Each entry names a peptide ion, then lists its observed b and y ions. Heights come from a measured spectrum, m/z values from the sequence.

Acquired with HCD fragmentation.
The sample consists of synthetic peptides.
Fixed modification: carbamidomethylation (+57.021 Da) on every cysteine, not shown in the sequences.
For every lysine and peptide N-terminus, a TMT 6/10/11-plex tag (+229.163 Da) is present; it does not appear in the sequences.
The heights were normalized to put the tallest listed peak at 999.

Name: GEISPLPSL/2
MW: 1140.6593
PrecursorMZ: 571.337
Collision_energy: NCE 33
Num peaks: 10
132.10 20 y1
219.13 130 y2
287.19 10 b1
316.19 949 y3
416.23 70 b2
529.32 130 b3
616.35 340 b4
713.40 80 b5
826.49 999 b6
1010.57 10 b8

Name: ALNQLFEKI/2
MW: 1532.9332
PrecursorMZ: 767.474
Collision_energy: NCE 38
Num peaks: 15
301.21 999 b1
414.29 500 b2
489.36 579 y2
528.33 460 b3
618.40 340 y3
656.39 699 b4
701.93 330 b8^2+
765.47 599 y4
769.48 500 b5
878.55 290 y5
916.55 270 b6
1006.61 140 y6
1045.59 270 b7
1120.66 260 y7
1233.74 180 y8

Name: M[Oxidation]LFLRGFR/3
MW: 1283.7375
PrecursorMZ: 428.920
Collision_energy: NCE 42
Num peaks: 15
175.12 872 y1
268.16 85 y4^2+
322.19 149 y2
324.70 106 y5^2+
377.21 340 b1
379.21 999 y3
398.23 213 y6^2+
454.78 425 y7^2+
482.29 85 b6^2+
490.29 170 b2
535.31 21 y4
637.36 42 b3
648.39 21 y5
795.46 21 y6
908.55 42 y7

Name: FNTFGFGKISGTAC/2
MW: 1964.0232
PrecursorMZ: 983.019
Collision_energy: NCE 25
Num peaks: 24
179.05 30 y1
250.09 20 y2
377.24 170 b1
491.28 100 b2
495.19 60 y5
592.33 120 b3
608.27 50 y6
679.39 180 b8^2+
735.93 460 b9^2+
739.40 170 b4
779.45 340 b10^2+
794.90 30 y13^2+
796.42 50 b5
807.96 150 b11^2+
858.48 420 b12^2+
894.00 999 b13^2+
943.49 110 b6
1022.55 130 y8
1169.62 30 y9
1226.64 110 y10
1357.77 20 b8
1373.71 30 y11
1474.76 40 y12
1588.80 30 y13

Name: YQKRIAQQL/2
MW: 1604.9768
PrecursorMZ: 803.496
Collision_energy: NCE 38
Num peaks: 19
132.10 40 y1
260.16 80 y2
388.22 30 y3
393.23 390 b1
517.83 569 b4^2+
521.29 190 b2
543.35 90 y7^2+
574.37 240 b5^2+
607.38 130 y8^2+
609.89 360 b6^2+
673.92 999 b7^2+
728.44 200 y6
737.95 939 b8^2+
878.55 80 b3
1034.65 40 b4
1085.70 110 y7
1213.76 230 y8
1218.77 40 b6
1346.83 50 b7

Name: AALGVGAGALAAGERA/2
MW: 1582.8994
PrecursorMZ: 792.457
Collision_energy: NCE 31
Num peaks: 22
301.21 999 b1
372.24 809 b2
485.33 879 b3
503.26 160 y5
542.35 549 b4
574.29 160 y6
641.42 470 b5
687.38 140 y7
698.44 160 b6
747.93 639 b15^2+
758.42 140 y8
769.48 210 b7
815.44 250 y9
886.47 180 y10
897.54 250 b9
943.50 769 y11
1010.62 230 b10
1042.56 260 y12
1081.66 270 b11
1099.59 829 y13
1212.67 490 y14
1283.71 619 y15

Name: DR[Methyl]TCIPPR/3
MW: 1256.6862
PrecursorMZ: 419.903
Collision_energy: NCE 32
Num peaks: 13
175.12 490 y1
185.12 80 y3^2+
258.16 150 b2^2+
272.17 150 y2
345.20 170 b1
369.22 999 y3
388.70 440 b4^2+
445.24 889 b5^2+
457.26 200 y7^2+
482.31 170 y4
493.77 190 b6^2+
642.34 170 y5
743.39 120 y6

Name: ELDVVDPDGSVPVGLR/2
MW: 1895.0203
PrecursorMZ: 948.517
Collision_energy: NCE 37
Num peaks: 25
175.12 190 y1
288.20 20 y2
345.22 40 y3
359.21 410 b1
444.29 70 y4
472.30 150 b2
541.35 160 y5
587.32 889 b3
640.41 30 y6
686.39 280 b4
727.45 20 y7
784.47 719 y8
785.46 430 b5
899.49 30 y9
900.49 669 b6
996.55 999 y10
997.54 500 b7
1111.57 50 y11
1112.57 90 b8
1210.64 40 y12
1256.62 30 b10
1309.71 60 y13
1355.69 20 b11
1424.74 20 y14
1537.82 20 y15

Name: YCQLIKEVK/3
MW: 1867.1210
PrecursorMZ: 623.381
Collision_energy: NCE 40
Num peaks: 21
376.28 999 y1
393.23 619 b1
475.34 589 y2
481.33 330 y4^2+
537.87 280 y5^2+
553.26 410 b2
594.41 220 y6^2+
604.39 609 y3
632.88 280 b6^2+
658.44 200 y7^2+
681.32 759 b3
697.40 569 b7^2+
738.45 559 y8^2+
746.93 190 b8^2+
794.41 879 b4
907.49 579 b5
961.64 330 y4
1074.73 170 y5
1187.81 80 y6
1315.87 40 y7
1393.79 40 b7

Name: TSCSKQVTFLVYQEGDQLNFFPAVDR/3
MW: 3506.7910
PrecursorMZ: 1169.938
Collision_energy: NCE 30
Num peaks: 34
175.12 174 y1
290.15 87 y2
557.30 521 y5
575.82 87 b6^2+
625.35 174 b7^2+
675.88 217 b8^2+
704.37 217 y6
749.41 434 b9^2+
805.95 869 b10^2+
851.44 130 y7
855.49 999 b11^2+
937.02 304 b12^2+
965.48 217 y8
1001.05 261 b13^2+
1065.57 304 b14^2+
1078.57 130 y9
1094.08 43 b15^2+
1151.59 304 b16^2+
1206.63 174 y10
1215.62 174 b17^2+
1249.70 87 b7
1272.16 130 b18^2+
1321.65 43 y11
1329.19 130 b19^2+
1350.75 43 b8
1378.68 217 y12
1402.72 130 b20^2+
1476.25 130 b21^2+
1507.72 174 y13
1610.90 43 b10
1635.78 87 y14
1709.97 43 b11
1798.84 130 y15
1897.91 43 y16